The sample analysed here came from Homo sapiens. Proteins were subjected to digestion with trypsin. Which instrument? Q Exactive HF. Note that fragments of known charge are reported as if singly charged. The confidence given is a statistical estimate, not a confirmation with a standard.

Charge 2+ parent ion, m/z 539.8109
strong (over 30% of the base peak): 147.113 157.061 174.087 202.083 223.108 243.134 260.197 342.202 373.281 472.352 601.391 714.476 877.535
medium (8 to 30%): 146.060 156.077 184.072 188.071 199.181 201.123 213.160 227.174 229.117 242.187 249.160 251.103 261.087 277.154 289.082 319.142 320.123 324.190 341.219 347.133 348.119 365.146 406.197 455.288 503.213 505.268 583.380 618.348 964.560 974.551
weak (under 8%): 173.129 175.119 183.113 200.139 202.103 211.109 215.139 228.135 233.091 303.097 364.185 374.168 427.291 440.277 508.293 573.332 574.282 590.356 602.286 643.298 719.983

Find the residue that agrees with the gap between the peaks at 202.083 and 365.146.
Gap of 163.063 observed, consistent with residue mass 163.063 for tyrosine (Y).

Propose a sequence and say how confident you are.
{"NSYLEVLLK": "99%"}

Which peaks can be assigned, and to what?
714.476: y6; 342.202: internal LEV; 174.087: a2; 601.391: y5; 260.197: y2; 373.281: y3; 202.083: b2; 223.108: internal SY-CO; 877.535: y7; 243.134: internal LE; 147.113: y1; 472.352: y4; 455.288: internal LEVL; 365.146: b3; 406.197: internal YLE; 505.268: internal YLEV; 229.117: internal EV; 347.133: b3-H2O; 277.154: internal YL; 249.160: internal YL-CO; 184.072: b2-H2O; 199.181: internal LL-CO; 242.187: y2-H2O; 583.380: y5-H2O; 251.103: internal SY; 213.160: internal VL; 324.190: internal LEV-H2O; 227.174: internal LL; 348.119: b3-NH3; 201.123: internal EV-CO; 215.139: internal LE-CO; 233.091: internal SY-H2O; 211.109: internal EV-H2O; 364.185: internal SYL

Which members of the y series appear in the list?
y1, y2, y3, y4, y5, y6 and y7.

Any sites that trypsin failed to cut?
Missed cleavages: none.

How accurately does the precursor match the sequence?
We calculate m/z 539.8108, so the error is +0.2 ppm.

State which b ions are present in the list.
b2 and b3.